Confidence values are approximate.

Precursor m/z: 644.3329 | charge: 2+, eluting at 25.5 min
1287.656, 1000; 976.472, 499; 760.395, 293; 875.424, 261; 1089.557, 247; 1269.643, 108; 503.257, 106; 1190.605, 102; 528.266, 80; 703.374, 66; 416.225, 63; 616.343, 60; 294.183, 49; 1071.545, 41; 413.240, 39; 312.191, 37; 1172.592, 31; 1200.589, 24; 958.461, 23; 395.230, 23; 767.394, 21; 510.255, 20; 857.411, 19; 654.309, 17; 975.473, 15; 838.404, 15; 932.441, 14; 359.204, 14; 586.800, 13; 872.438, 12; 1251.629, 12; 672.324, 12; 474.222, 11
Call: PTITDGSLSGPSR (almost certain, 99%)
Formula: C53H90N16O21
Calculated monoisotopic mass: 1286.6466 Da
Precursor error: +3.6 ppm
Bonds covered: 10 of 12
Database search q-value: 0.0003
Protein match: Caldesmon 1 (Cald1, E9QA15)
Ions assigned: b3-H2O at 294.183, b3 at 312.191, y3 at 359.204, b4-H2O at 395.230, b4 at 413.240, y4 at 416.225, y5 at 503.257, b5-H2O at 510.255, b5 at 528.266, y12-H2O²⁺ at 586.800, y6 at 616.343, b7-H2O at 654.309, b7 at 672.324, y7 at 703.374, y8 at 760.395, b8-H2O at 767.394, y9-H2O at 857.411, b9 at 872.438, y9 at 875.424, y10-H2O at 958.461, y10 at 976.472, y11-H2O at 1071.545, y11 at 1089.557, y12-H2O at 1172.592, y12 at 1190.605, p at 1287.656

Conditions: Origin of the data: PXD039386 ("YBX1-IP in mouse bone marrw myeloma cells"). This one is from Mus musculus. Cell lysis, YBX1 immunoprecipitation, SDS-PAGE, in-gel reduction (DTT), alkylation (iodoacetamide) and trypsin digestion, peptide extraction with acetonitrile/formic acid; LC-MS/MS on Q Exactive HF. Experimental condition: material: bone marrow myeloma cells; treatment: immunoprecipitation with anti-YBX1 antibody; extract: YBX1 immunoprecipitate, in-gel trypsin digest. Digested with trypsin. Setup: Q Exactive HF, CID.